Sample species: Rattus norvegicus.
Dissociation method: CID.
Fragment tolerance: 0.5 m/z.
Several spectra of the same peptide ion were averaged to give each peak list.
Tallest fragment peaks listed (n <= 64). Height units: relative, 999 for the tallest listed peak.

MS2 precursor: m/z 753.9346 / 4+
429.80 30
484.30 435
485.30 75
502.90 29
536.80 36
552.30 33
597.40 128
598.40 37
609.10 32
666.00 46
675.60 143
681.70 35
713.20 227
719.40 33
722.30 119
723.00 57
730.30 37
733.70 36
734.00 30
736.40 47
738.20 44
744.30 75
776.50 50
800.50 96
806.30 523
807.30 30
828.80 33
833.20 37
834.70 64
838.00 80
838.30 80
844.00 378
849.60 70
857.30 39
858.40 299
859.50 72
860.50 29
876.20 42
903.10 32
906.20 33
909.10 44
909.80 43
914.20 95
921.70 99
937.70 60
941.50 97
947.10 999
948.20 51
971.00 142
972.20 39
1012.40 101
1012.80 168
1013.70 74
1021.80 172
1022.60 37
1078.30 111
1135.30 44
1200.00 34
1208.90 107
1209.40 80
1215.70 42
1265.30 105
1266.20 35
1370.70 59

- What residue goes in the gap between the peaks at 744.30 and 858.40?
  The spacing comes out at 114.10. That corresponds to asparagine (N), residue mass 114.04.

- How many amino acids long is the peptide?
  27 amino acid residues.

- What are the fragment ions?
  484.30 y4, 485.30 y4 M+1, 552.30 b10++, 597.40 y5, 598.40 y5 M+1, 722.30 b13++, 744.30 y6, 800.50 b15++, 806.30 b22+++, 844.00 b23+++, 858.40 y7, 859.50 y7 M+1, 914.20 b25+++, 921.70 b17++, 947.10 b26+++, 971.00 b18++, 1012.80 b19-H2O++, 1021.80 b19++, 1078.30 b20++, 1135.30 b21++, 1208.90 b22++, 1265.30 b23++

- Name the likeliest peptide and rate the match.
  KKDFASVLDVNLLGVIEVTLNM(ox)LPLVR
Conf.: 99%